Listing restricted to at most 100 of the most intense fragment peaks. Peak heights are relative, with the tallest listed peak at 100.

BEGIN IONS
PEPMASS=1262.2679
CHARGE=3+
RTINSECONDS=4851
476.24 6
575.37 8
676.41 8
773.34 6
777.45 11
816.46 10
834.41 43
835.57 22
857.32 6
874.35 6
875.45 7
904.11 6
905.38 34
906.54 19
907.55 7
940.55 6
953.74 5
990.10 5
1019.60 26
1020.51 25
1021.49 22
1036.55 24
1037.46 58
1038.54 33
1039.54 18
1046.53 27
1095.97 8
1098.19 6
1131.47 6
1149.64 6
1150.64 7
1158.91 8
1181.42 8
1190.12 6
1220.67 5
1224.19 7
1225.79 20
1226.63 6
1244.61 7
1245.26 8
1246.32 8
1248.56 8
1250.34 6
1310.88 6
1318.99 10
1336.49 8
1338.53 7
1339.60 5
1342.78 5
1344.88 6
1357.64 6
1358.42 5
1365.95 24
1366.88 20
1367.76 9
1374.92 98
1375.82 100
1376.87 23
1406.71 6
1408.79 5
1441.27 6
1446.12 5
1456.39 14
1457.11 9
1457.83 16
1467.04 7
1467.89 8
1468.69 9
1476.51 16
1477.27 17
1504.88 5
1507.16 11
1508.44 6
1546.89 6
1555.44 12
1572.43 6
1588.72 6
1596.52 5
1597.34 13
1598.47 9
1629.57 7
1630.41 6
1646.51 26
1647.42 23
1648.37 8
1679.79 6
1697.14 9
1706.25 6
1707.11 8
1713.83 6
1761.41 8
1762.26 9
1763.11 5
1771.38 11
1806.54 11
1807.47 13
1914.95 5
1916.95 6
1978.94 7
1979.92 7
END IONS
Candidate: AGWNVNMTYPGFDAAVNAVQSGQADALMAGTTVTEAR (99%)
Mods: none
Chemical formula: C162H250N46O55S2
Monoisotopic mass: 3783.7621 Da
Matched intensity: 48%
Bonds covered: 17 of 36
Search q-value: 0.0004
Measured neutral mass: 3783.782 Da
Stretches of unproven order: A1-N6, P10-F12, D13-A18, Q20-Q23, T32-V33, T34-R37
Labelled peaks:
m/z 476.24: y4+
m/z 676.41: y6+
m/z 773.34: b7+
m/z 777.45: y7+
m/z 816.46: y8-H2O+
m/z 834.41: y8+
m/z 835.57: y8+ isotope
m/z 857.32: b8-NH3+
m/z 874.35: b8+
m/z 904.11: y18++
m/z 905.38: y9+
m/z 906.54: y9+ isotope
m/z 940.55: b18++
m/z 953.74: y19++
m/z 990.10: b19++
m/z 1019.60: y10-NH3+ or b9-H2O+
m/z 1036.55: y10+
m/z 1037.46: b9+
m/z 1038.54: b9+ isotope
m/z 1149.64: y11+
m/z 1190.12: b23++
m/z 1220.67: y12+
m/z 1224.19: y25++
m/z 1225.79: b24++
m/z 1318.99: b26++
m/z 1338.53: b12+
m/z 1339.60: b12+ isotope
m/z 1374.92: y28++
m/z 1406.71: y14+
m/z 1456.39: y29++
m/z 1476.51: b29++
m/z 1504.88: b30++
m/z 1507.16: y30++
m/z 1555.44: b31++
m/z 1572.43: y31++
m/z 1646.51: b33-H2O++
m/z 1761.41: b35-H2O++
m/z 1978.94: b19+
m/z 1979.92: b19+ isotope

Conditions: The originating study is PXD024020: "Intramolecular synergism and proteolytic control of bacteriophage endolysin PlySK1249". Organisms in this study: Streptococcus agalactiae FSL S3-026 and Streptococcus dysgalactiae subsp. equisimilis SK1249. Digestion protease: trypsin. Expect fragment mass errors of up to 0.5 m/z.